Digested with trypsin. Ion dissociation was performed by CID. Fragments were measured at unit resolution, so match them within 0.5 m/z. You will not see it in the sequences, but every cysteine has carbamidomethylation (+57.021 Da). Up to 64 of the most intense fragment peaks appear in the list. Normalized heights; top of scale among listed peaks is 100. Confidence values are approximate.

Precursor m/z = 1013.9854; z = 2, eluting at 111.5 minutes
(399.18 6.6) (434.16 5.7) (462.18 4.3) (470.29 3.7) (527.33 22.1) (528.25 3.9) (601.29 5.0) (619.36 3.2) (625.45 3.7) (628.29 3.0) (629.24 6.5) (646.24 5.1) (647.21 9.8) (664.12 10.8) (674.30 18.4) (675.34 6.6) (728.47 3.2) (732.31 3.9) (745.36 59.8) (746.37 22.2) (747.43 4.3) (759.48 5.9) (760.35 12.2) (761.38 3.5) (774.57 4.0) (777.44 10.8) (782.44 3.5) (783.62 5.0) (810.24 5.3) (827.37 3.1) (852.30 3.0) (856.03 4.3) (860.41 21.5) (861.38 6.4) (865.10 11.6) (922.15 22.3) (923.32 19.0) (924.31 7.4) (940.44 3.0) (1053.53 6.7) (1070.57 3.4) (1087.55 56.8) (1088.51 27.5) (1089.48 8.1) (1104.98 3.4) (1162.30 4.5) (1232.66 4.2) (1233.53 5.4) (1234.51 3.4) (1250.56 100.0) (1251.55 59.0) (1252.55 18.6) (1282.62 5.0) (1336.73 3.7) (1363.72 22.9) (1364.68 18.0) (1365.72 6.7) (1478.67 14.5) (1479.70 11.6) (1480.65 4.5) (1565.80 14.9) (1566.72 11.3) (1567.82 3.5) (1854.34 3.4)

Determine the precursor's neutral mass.
Mass (neutral) 2025.956 Da, computed as (m/z − 1.00728) × 2.

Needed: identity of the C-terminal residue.
R, arginine.

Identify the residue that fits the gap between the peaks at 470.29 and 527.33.
The peaks are 57.04 apart, matching glycine (G) with residue mass 57.02.

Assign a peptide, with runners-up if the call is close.
IANYSDIYINDAFGASHR
ID confidence: 99%

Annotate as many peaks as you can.
y(3) (399.18) | a(4) (434.16) | b(4) (462.18) | y(4) (470.29) | y(5) (527.33) | y(5) iso1 (528.25) | b(6)-H2O (646.24) | b(6)-NH3 (647.21) | b(6) (664.12) | y(6) (674.30) | y(6) iso1 (675.34) | y(7)-NH3 (728.47) | y(7) (745.36) | y(7) iso1 (746.37) | b(7)-H2O (759.48) | b(7)-NH3 (760.35) | b(7)-NH3 iso1 (761.38) | b(7) (777.44) | y(14)++ (783.62) | y(15)-H2O++ (856.03) | y(8) (860.41) | y(8) iso1 (861.38) | y(15)++ (865.10) | y(16)++ (922.15) | b(8) (940.44) | b(9) (1053.53) | y(10)-NH3 (1070.57) | y(10) (1087.55) | y(10) iso1 (1088.51) | y(11)-H2O (1232.66) | y(11)-NH3 (1233.53) | y(11)-NH3 iso1 (1234.51) | y(11) (1250.56) | y(11) iso1 (1251.55) | b(11) (1282.62) | b(12)-NH3 (1336.73) | y(12) (1363.72) | y(12) iso1 (1364.68) | y(13) (1478.67) | y(13) iso1 (1479.70) | y(14) (1565.80) | y(14) iso1 (1566.72)

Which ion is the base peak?
m/z 1250.56 represents y(11), namely the last 11 residues (YINDAFGASHR), charge 1+.